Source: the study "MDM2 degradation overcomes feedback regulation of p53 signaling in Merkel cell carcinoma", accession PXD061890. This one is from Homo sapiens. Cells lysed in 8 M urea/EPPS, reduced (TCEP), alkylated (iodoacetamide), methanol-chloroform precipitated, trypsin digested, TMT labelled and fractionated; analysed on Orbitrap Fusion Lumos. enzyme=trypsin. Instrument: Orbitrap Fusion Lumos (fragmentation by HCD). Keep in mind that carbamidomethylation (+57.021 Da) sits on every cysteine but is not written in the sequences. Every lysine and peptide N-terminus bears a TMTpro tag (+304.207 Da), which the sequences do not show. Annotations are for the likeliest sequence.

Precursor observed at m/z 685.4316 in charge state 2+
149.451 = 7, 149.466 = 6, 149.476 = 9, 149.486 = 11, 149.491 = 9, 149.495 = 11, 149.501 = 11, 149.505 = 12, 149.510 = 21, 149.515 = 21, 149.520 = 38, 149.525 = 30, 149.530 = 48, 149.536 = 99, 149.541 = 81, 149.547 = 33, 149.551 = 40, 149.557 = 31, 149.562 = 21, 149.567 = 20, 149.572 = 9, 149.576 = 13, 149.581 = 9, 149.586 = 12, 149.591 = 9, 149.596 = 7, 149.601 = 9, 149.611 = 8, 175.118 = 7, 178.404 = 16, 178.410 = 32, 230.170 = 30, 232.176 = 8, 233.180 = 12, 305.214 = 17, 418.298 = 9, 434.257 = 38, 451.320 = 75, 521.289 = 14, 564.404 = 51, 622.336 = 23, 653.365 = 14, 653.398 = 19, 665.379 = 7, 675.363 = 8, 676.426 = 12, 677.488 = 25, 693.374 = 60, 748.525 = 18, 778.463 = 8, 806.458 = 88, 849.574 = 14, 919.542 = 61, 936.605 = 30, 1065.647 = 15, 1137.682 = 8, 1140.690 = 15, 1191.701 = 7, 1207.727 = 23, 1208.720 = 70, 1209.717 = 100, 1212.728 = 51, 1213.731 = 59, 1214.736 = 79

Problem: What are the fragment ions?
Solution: y1 +K 451.320; y2 +I 564.404; y3 +I 677.488; y4 +A 748.525; y5 +T 849.574; y6 +S 936.605; b1 +E 434.257; b2 +S 521.289; b3 +T 622.336; b4 +A 693.374; b5 +I 806.458; b6 +I 919.542; b4-H2O 675.363; a4 665.379; a5 778.463; parent-H2O 2+ 676.426; whole tag 305.214

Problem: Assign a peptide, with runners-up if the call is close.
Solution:
- ESTAIIK (confidence 99%)

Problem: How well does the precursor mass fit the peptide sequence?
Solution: The deviation from the calculated m/z of 685.4310 is +0.9 ppm.